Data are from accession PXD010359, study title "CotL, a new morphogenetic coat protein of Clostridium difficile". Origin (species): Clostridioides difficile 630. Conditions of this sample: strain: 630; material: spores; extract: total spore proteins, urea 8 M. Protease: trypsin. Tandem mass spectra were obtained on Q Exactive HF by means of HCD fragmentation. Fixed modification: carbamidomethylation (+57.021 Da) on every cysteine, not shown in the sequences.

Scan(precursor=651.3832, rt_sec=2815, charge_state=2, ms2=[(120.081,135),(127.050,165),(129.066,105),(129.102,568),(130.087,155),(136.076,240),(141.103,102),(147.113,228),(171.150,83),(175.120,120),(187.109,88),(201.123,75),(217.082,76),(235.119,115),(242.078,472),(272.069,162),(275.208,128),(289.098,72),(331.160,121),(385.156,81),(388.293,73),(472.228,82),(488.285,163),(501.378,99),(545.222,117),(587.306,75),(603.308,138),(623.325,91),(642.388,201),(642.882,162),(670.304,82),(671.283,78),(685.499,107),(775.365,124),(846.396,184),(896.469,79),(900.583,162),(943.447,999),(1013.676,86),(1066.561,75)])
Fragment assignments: 147.113 is y1 +K, 275.208 is y2 +K, 388.293 is y3 +L, 501.378 is y4 +L, 685.499 is y6 +AI, 900.583 is y8 +SQ, 1013.676 is y9 +L, 289.098 is b2 +QC, 129.102 is y1-H2O, 130.087 is y1-NH3, 272.069 is b2-NH3, 385.156 is b3-NH3, 670.304 is b6-H2O, 671.283 is b6-NH3, 896.469 is b8-H2O
Best hit: QCLSQAILLKK (99%)
Error: -1.4 ppm; Matched intensity: 33%; Bonds covered: 7 of 10; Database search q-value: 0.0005; Protein: Tellurite associated resistance protein (CD630_16390, Q186J3); Protein's organism: Clostridioides difficile; Measured neutral mass: 1300.752 Da